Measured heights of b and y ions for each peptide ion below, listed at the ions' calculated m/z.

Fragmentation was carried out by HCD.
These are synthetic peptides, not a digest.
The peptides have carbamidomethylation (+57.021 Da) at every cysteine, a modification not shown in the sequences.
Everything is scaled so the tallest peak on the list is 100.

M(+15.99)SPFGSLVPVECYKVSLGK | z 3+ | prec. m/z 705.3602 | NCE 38
147.113 27 y1
204.134 51 y2
235.075 73 b2
317.218 17 y3
332.127 8 b3
404.250 44 y4
477.758 4 y8^2
479.196 4 b4
536.217 7 b5
542.279 8 y9^2
591.813 12 y10^2
623.249 3 b6
631.414 36 y6
640.339 81 y11^2
689.874 9 y12^2
736.333 8 b7
794.477 24 y7
835.402 8 b8
954.508 35 y8
1083.550 50 y9
1182.619 14 y10
1279.672 100 y11
1378.740 6 y12

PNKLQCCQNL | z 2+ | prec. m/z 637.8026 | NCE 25
132.102 3 y1
212.103 25 b2
246.145 28 y2
340.198 30 b3
374.203 13 y3
451.205 2 b7^2
453.282 36 b4
515.234 22 b8^2
534.234 22 y4
572.255 100 b9^2
581.341 62 b5
589.276 2 y9^2
694.265 39 y5
741.371 25 b6
822.323 18 y6
901.402 18 b7
935.407 15 y7
1029.460 35 b8
1063.502 15 y8
1143.503 2 b9
1177.545 10 y9

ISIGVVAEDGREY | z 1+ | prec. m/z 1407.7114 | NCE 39
182.081 4 y1
201.123 24 b2
311.124 3 y2
314.207 2 b3
371.229 26 b4
467.225 5 y3
470.297 8 b5
524.246 100 y4
569.366 1 b6
639.273 16 y5
768.316 2 y6
839.353 5 y7
938.421 3 y8
1037.490 2 y9
1094.511 2 y10
1097.595 5 b11
1207.595 1 y11
1226.638 3 b12

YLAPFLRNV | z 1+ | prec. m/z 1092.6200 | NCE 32
232.129 8 y2
277.155 34 b2
348.192 25 b3
388.230 21 y3
445.245 11 b4
501.314 13 y4
592.313 25 b5
705.397 28 b6
745.436 61 y6
816.473 28 y7
861.498 100 b7
929.557 8 y8
975.541 51 b8

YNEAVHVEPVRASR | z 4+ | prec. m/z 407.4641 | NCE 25
175.119 2 y1
262.151 1 y2
278.114 9 b2
305.179 1 y8^3
333.188 1 y3
343.209 18 y6^2
350.865 37 y9^3
357.664 1 b6^2
383.888 23 y10^3
407.156 2 b3
407.567 30 y11^3
407.730 18 y7^2
432.223 8 b11^3
450.581 47 y12^3
457.264 45 y8^2
471.719 1 b8^2
478.193 1 b4
488.595 100 y13^3
520.246 1 b9^2
525.794 67 y9^2
575.328 28 y10^2
610.847 30 y11^2
675.368 4 y12^2
685.410 1 y6
814.453 1 y7

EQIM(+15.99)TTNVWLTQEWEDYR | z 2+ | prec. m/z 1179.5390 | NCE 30
175.119 14 y1
258.108 31 b2
338.182 85 y2
371.193 11 b3
453.209 16 y3
518.228 3 b4
582.252 14 y4
768.331 32 y5
897.374 34 y6
933.435 13 b8
1025.432 23 y7
1126.480 76 y8
1239.564 62 y9
1425.643 100 y10
1524.712 19 y11
1638.755 21 y12
1739.802 8 y13
1840.850 11 y14

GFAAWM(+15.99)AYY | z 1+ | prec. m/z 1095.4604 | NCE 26
205.097 3 b2
276.134 14 b3
345.145 11 y2
347.171 28 b4
416.182 2 y3
533.251 32 b5
563.217 44 y4
680.286 76 b6
749.296 40 y5
751.323 100 b7
820.333 7 y6
891.371 7 y7
914.387 88 b8

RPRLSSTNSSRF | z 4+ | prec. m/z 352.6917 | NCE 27
166.086 18 y1
205.635 11 b3^2
248.629 11 y4^2
262.177 10 b4^2
305.693 54 b5^2
322.187 62 y2
349.209 91 b6^2
399.733 100 b7^2
409.219 90 y3
456.754 80 b8^2
496.251 81 y4
610.294 10 y5